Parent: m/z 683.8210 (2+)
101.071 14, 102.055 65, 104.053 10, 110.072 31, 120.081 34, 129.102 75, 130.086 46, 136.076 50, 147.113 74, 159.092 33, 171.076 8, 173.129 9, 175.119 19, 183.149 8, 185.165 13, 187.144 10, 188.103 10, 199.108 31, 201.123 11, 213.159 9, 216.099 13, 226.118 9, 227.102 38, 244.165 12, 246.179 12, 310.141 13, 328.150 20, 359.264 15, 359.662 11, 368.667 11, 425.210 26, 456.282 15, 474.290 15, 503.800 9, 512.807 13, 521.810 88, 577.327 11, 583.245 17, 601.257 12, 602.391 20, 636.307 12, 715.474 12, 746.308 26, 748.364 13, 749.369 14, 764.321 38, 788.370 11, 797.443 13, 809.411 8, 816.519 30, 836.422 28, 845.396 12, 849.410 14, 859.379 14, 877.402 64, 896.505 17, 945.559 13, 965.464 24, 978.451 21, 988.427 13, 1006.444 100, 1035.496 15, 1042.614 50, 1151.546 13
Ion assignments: [(102.06, "imm(E)"), (120.08, "imm(F)"), (159.09, "imm(W)"), (836.42, "y7"), (965.46, "y8"), (175.12, "y1"), (310.14, "y5-17(2+)"), (216.10, "b2"), (1151.55, "y9"), (636.31, "y5"), (188.10, "a2")]
Top hit: NTWESINEFAR, 0.90
PTMs: none | Calculated mass: 1365.6313 Da | Share of listed intensity explained: 17% | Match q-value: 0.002 | Protein match: Phospholipase DDHD2 (NEMVEDRAFT_v1g117655, A7SGQ9) | Organism: Nematostella vectensis | Observed mass: 1365.627 Da
Probably co-isolated: EEARDYLEPETIKDLVK, 3+, precursor 683.35. Ions: y1 147.11, y2 246.18, y3 359.26, y4 474.29, b5 601.26, y6 715.47, b6 764.32, y7 816.52, b7 877.40, y8 945.56, b8 1006.44, y9 1042.61

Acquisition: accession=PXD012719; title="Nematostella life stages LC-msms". Source organism: Nematostella vectensis. Peptides were produced with trypsin as the protease. The instrument in this experiment was Q Exactive; ions were fragmented by HCD.